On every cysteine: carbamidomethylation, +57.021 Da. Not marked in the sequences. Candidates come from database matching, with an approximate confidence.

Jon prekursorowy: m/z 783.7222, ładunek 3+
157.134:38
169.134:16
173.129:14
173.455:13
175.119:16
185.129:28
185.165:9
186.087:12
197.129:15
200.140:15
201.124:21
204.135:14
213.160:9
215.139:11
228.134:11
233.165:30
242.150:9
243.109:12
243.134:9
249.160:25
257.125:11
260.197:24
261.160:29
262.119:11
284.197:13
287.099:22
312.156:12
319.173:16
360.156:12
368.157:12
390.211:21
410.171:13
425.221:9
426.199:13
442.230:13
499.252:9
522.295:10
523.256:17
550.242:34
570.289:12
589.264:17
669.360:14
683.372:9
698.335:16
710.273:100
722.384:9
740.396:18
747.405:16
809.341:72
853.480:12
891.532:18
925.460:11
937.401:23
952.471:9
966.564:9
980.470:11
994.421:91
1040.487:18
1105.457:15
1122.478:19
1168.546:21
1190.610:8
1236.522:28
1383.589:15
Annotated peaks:
* 175.119 = y1 +R
* 319.173 = y3 +GS
* 390.211 = y4 +A
* 550.242 = y5 +C
* 710.273 = y6 +C
* 809.341 = y7 +V
* 937.401 = y8 +Q
* 994.421 = y9 +G
* 1122.478 = y10 +Q
* 1236.522 = y11 +N
* 1383.589 = y12 +F
* 185.129 = b2 +AL
* 442.230 = b5 +EGA
* 570.289 = b6 +Q
* 683.372 = b7 +L
* 740.396 = b8 +G
* 853.480 = b9 +I
* 966.564 = b10 +L
* 1105.457 = y10-NH3
* 722.384 = b8-H2O
* 157.134 = a2
* 186.087 = internal QG
* 200.140 = internal QV-CO
* 215.139 = internal LE-CO
* 228.134 = internal QV
* 233.165 = internal LF-CO
* 242.150 = internal QL
* 243.109 = internal NQ
* 243.134 = internal LE
* 257.125 = internal GAQ
* 261.160 = internal LF
* 262.119 = internal FN
* 284.197 = internal LGI
Candidate sequences:
1. ALEGAQLGILFNQGQVCCAGSR [0.99]
Formula: C98H161N31O32S2
Calculated mass: 2348.1365 Da
Precursor error: +3.5 ppm
Share of listed intensity explained: 63%
Backbone bonds with an ion: 17 of 21
Source protein: Aldehyde dehydrogenase (NAD) family protein (aldA, D5RD92)
Location: 270-291
Protein's organism: Fusobacterium nucleatum
Precursor neutral mass: 2348.145 Da
Order not shown by the fragments: A1-L2, E3-A5, G20-S21

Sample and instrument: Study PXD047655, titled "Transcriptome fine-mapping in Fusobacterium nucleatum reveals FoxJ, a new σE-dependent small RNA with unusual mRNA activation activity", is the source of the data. Source species: Fusobacterium nucleatum subsp. nucleatum ATCC 23726. Conditions of this sample: strain: ATCC 23726; material: cells; genome: NZ_CP028109.1. Protease used: trypsin. Note that the data were acquired on Orbitrap Fusion with HCD fragmentation.